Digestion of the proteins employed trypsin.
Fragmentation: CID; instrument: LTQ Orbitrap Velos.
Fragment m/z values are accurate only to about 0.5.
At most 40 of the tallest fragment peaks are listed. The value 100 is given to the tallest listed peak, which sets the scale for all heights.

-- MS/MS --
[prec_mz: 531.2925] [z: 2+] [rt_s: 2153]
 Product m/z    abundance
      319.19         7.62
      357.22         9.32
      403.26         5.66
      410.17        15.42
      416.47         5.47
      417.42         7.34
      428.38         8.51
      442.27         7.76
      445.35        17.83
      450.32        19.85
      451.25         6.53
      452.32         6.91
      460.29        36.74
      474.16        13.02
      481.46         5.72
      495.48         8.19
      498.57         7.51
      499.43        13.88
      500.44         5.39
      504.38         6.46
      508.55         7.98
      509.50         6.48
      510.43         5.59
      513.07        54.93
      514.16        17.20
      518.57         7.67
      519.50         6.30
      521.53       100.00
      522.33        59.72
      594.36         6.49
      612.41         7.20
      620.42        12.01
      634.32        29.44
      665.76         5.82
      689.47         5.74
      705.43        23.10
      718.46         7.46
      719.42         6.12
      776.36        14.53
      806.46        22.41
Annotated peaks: 521.53 -> y4 | 634.32 -> y5 | 705.43 -> y6 | 450.32 -> y3 | 445.35 -> y8²⁺ | 410.17 -> b5-H2O | 776.36 -> y7 | 357.22 -> b4 | 428.38 -> b5 | 612.41 -> b7 | 451.25 -> y3 13C | 594.36 -> b7-H2O
Ranked matches:
- ATIAALAQM(+15.99)R - high, 99%
Share of listed intensity explained: 42%; Cleavages seen: 6 of 9; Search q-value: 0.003; Order not fixed by the main ion series: A1-T2, Q8-R10